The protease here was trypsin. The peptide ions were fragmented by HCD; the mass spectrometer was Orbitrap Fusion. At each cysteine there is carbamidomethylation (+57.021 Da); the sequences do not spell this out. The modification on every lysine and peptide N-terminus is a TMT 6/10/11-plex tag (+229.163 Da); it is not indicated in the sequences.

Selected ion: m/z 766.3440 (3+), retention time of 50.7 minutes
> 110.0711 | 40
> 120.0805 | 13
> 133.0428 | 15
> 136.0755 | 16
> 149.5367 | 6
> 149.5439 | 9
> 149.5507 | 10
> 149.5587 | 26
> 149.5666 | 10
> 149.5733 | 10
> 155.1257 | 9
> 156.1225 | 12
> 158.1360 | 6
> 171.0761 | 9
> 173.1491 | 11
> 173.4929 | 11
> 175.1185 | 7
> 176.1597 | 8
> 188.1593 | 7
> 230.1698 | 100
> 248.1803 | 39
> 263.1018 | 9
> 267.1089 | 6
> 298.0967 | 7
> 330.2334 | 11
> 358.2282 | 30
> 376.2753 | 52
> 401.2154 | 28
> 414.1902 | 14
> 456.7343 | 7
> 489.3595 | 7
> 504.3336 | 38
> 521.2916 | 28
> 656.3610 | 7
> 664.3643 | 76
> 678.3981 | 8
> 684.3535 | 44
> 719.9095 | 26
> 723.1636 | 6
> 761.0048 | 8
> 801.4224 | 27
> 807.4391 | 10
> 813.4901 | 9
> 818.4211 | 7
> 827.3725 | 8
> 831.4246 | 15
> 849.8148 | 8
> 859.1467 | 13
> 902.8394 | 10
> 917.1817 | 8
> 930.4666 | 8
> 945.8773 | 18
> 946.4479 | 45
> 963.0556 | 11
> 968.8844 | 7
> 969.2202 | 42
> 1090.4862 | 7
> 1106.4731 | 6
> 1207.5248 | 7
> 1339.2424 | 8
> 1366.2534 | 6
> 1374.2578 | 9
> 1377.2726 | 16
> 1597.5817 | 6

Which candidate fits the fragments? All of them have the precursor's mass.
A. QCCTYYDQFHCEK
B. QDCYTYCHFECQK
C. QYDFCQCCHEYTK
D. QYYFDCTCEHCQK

Selected: D, QYYFDCTCEHCQK.

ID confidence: 99%
Identified fragments: 110.0711 imm H, 120.0805 imm F, 133.0428 imm C(cam), 136.0755 imm Y, 230.1698 tag ion, 263.1018 int. FD, 267.1089 int. EH, 298.0967 int. HC, 330.2334 a1, 358.2282 b1, 376.2753 y1, 401.2154 y4++, 456.7343 y5-H2O++, 504.3336 y2, 521.2916 b2, 656.3610 a3, 664.3643 y3, 684.3535 b3, 801.4224 y4, 831.4246 b4, 930.4666 y5, 946.4479 b5, 1090.4862 y6, 1106.4731 b6, 1207.5248 b7